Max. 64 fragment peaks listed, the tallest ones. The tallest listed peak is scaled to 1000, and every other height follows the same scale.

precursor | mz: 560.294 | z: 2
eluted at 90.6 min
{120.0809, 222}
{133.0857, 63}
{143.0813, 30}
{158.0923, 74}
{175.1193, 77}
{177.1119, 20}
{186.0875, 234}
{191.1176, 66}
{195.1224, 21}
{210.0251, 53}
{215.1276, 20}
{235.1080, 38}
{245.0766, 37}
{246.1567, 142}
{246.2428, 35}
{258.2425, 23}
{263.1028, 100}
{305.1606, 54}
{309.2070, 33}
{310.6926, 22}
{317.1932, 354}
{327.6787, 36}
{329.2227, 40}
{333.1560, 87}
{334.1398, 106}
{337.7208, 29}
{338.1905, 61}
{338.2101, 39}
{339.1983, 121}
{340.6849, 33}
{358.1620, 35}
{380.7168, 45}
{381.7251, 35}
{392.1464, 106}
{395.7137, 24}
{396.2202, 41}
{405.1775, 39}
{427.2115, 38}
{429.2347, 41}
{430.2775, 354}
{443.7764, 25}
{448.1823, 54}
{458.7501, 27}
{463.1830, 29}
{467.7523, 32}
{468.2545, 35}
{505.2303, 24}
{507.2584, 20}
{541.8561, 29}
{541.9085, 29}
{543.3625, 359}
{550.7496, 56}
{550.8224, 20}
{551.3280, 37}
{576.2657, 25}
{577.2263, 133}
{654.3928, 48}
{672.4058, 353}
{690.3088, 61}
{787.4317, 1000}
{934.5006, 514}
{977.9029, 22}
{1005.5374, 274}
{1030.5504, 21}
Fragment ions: 175.1193 -> y1 +R, 246.1567 -> y2 +A, 317.1932 -> y3 +A, 430.2775 -> y4 +L, 543.3625 -> y5 +L, 672.4058 -> y6 +E, 787.4317 -> y7 +D, 934.5006 -> y8 +F, 467.7523 -> y8++, 1005.5374 -> y9 +A, 186.0875 -> b2 +(carb)-AA, 333.1560 -> b3 +F, 448.1823 -> b4 +D, 577.2263 -> b5 +E, 690.3088 -> b6 +L, 654.3928 -> y6-H2O, 458.7501 -> y8-H2O++, 158.0923 -> a2, 305.1606 -> a3, 143.0813 -> int AA, 235.1080 -> int FD-CO, 245.0766 -> int DE, 263.1028 -> int FD, 334.1398 -> int AFD, 358.1620 -> int DEL, 392.1464 -> int FDE, 463.1830 -> int AFDE, 505.2303 -> int FDEL, 120.0809 -> imm(F), 468.2545 -> y8++ 13C
ID: (carb)-AAFDELLAAR [fairly confident]
Mods: carbamylation on the N-terminus
Elemental formula: C49H78N14O16
Species: Dehalococcoides mccartyi

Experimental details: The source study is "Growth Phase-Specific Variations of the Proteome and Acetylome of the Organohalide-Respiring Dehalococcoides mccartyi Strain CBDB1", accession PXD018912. The sample comes from Dehalococcoides mccartyi CBDB1. Recorded for this sample: strain: CBDB1; material: cells; medium: carbonate-buffered synthetic medium with acetate, hydrogen and 1,2,3-trichlorobenzene. enzyme=trypsin.